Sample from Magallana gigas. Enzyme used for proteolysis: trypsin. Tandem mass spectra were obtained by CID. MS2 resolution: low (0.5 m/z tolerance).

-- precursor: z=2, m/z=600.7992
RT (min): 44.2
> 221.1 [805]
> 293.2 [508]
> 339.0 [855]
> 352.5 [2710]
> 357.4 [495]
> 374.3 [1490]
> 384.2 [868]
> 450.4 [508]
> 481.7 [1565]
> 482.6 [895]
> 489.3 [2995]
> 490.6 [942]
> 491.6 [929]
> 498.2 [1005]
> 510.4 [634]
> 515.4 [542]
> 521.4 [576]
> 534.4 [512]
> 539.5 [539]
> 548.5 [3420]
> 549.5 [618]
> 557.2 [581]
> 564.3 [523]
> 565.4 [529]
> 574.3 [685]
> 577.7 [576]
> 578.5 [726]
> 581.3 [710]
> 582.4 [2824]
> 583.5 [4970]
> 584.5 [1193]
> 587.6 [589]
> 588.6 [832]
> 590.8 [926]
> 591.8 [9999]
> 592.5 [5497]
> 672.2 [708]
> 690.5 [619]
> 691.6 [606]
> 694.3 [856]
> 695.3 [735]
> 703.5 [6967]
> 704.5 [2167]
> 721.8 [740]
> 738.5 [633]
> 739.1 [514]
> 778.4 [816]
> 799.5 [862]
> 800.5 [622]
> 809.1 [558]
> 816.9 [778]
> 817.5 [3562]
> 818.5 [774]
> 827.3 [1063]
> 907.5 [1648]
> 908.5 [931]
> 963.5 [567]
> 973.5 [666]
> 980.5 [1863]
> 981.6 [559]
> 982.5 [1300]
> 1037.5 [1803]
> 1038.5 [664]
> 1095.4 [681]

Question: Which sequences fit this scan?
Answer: YGYNTLDNLK, probability 99%

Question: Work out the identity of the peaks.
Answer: 374.3 -> y3 | 489.3 -> y4 | 703.5 -> y6 | 352.5 -> y6(2+) | 817.5 -> y7 | 980.5 -> y8 | 221.1 -> b2 | 384.2 -> b3 | 498.2 -> b4 | 827.3 -> b7 | 799.5 -> y7-H2O | 963.5 -> y8-NH3 | 581.3 -> b5-H2O | 694.3 -> b6-H2O | 1037.5 -> b9-NH3 or y9 | 591.8 -> prec-H2O(2+) | 704.5 -> y6 isotope | 818.5 -> y7 isotope | 981.6 -> y8 isotope

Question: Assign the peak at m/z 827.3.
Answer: m/z 827.3 is due to b7, that is, the first 7 residues (YGYNTLD), charge 1+.

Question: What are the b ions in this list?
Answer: b2, b3, b4 and b7.

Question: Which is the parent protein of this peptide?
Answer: P-type domain-containing protein (A0A8W8IXY4), residues 2149 to 2158; the same sequence is also encoded elsewhere (other genes: 2).

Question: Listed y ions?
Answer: y3, y4, y6, y7 and y8.